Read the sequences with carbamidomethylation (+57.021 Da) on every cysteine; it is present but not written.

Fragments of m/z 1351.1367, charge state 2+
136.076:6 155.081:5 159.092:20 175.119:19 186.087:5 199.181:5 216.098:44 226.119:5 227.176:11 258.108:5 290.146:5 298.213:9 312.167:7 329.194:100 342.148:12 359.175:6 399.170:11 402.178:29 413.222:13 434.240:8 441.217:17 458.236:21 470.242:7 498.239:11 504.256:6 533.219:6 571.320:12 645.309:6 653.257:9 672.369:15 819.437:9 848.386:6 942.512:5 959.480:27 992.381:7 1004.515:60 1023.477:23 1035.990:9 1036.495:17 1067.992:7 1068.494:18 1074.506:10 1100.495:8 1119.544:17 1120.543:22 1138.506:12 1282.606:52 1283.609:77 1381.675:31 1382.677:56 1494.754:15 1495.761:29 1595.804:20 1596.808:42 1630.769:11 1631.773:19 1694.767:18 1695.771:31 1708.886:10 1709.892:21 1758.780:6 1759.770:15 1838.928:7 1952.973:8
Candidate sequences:
* SQWMSENELTLVYDGQFTLEPGR isolated at M+1: 0.90
Cleavages seen: 16 of 22
Residues whose order the peaks leave open: S1-Q2, S5-E8, G15-Q16, P21-G22
Peak assignments:
136.076  immonium Y
155.081  PG internal
159.092  immonium W
175.119  y_1
186.087  GQ internal
216.098  b_2
312.167  y_3-NH3
329.194  y_3
402.178  b_3
458.236  y_4
533.219  b_4
571.320  y_5
672.369  y_6
819.437  y_7
992.381  b_8
1004.515  y_9
1119.544  y_10
1120.543  y_10 M+1
1282.606  y_11
1283.609  y_11 M+1
1381.675  y_12
1382.677  y_12 M+1
1494.754  y_13
1495.761  y_13 M+1
1595.804  y_14
1596.808  y_14 M+1
1708.886  y_15
1709.892  y_15 M+1

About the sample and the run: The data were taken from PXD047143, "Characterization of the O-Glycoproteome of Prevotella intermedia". The sample comes from Prevotella intermedia ATCC 25611 = DSM 20706. Conditions of this sample: strain: ATCC 25611. Digestion was done with trypsin. Tandem mass spectra were obtained on Orbitrap Fusion Lumos.